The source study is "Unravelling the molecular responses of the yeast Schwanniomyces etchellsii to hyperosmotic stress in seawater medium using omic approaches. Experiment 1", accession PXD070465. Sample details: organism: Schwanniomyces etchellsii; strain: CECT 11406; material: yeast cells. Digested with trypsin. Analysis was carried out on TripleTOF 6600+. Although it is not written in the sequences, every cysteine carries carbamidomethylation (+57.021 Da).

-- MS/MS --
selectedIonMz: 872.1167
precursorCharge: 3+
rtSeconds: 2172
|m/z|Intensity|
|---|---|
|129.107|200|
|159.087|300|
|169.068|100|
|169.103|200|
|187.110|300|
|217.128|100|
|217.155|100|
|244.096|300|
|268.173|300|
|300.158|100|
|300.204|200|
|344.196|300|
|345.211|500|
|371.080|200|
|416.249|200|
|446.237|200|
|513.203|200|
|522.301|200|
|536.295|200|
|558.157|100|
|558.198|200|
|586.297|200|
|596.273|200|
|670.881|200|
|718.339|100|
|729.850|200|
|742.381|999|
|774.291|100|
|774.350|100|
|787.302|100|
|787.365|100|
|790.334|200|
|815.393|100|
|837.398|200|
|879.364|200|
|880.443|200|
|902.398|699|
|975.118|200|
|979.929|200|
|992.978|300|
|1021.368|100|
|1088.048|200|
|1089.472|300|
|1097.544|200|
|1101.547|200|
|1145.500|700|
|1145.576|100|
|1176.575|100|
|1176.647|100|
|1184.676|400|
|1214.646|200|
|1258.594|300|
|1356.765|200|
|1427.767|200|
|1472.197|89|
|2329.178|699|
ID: VSVPGSDVFKNLLIGWCPDNAPTK 0.90
Modified residues: only the fixed ones
Theoretical neutral mass: 2613.3261 Da
Mass error: +0.8 ppm
Neutral mass: 2613.328 Da
Annotated peaks:
mz,ion
742.38,y7
1145.50,y10
902.40,y8
2329.18,y21
345.21,y3
187.11,b2
1258.59,y11
416.25,y4
596.27,internal PDNAPT
1088.05,y19++
1356.77,b13